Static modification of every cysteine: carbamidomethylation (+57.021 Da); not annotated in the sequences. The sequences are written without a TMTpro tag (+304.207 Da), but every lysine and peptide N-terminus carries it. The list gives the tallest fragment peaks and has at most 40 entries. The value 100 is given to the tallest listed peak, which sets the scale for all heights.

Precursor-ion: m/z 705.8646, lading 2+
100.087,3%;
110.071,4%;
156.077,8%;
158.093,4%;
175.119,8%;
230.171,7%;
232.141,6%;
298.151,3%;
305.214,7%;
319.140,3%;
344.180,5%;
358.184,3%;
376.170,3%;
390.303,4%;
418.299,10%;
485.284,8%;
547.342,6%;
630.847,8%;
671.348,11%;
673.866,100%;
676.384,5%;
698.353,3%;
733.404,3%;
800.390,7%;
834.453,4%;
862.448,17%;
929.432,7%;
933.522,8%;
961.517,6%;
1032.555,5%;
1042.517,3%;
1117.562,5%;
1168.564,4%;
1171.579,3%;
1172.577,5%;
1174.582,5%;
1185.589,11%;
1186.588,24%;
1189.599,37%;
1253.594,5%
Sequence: LEEGEVAM[+15.9949]GR, 99%
Molecular formula: C52[13C]7H100N14[15N]2O21S; Theoretical neutral mass: 1409.7145 Da; Share of listed intensity explained: 60%; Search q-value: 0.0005; Protein match: Protein RRP5 homolog (PDCD11, Q14690); Protein positions: 1227-1236; Taxon: Homo sapiens; Order not shown by the fragments: none
Marked peaks: parent-CH4SO 2+ 673.866, b5 862.448, y7-CH4SO 671.348, b1 418.299, y1 175.119, a6 933.522, y5-CH4SO 485.284, y8-CH4SO 800.390, y9-CH4SO 929.432, tag ion 305.214, y2 232.141, b6 961.517, b2 547.342, b7 1032.555, b3 676.384, y1-NH3 158.093, a1 390.303, a5 834.453, b4 733.404

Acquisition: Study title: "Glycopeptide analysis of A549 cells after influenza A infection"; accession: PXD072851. Conditions of this sample: organism: Homo sapiens; influenza A virus; strain: A549; material: cells; fraction: F14. The peptides come from proteins digested with trypsin. Fragment ions were generated by HCD.